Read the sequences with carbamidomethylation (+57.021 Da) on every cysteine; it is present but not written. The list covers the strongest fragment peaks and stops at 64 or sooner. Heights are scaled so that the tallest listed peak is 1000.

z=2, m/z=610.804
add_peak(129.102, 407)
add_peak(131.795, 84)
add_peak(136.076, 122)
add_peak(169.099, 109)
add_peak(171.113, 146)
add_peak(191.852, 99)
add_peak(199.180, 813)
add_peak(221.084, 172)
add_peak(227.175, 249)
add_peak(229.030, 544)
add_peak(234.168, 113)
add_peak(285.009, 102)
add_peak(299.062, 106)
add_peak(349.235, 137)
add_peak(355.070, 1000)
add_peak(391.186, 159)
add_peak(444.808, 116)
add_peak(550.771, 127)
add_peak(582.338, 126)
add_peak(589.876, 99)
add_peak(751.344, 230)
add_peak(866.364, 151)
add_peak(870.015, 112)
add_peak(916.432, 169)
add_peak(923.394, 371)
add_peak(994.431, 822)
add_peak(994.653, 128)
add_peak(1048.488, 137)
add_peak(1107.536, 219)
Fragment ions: 391.186 = y3+ +DEK; 751.344 = y7+; 866.364 = y8+ +D; 923.394 = y9+ +G; 994.431 = y10+ +A; 227.175 = b2+ +IL; 129.102 = y1-H2O+; 199.180 = a2+
Assignment: ILAGDSSSVDEK
ID confidence: high, 99%
Elemental formula: C50H85N13O22
Intensity explained: 45%
Bonds covered: 5 of 11
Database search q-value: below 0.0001
Protein: Protein unc-13 homolog C (UNC13C, Q8NB66)
Observed mass: 1219.593 Da

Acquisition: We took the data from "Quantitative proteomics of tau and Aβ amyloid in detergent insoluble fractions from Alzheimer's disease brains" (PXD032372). The sample derives from Homo sapiens. Conditions of this sample: material: frontal cortex; clinical group: Alzheimer's disease. Proteins were subjected to digestion with trypsin. MS/MS on Orbitrap Eclipse, fragmentation by HCD.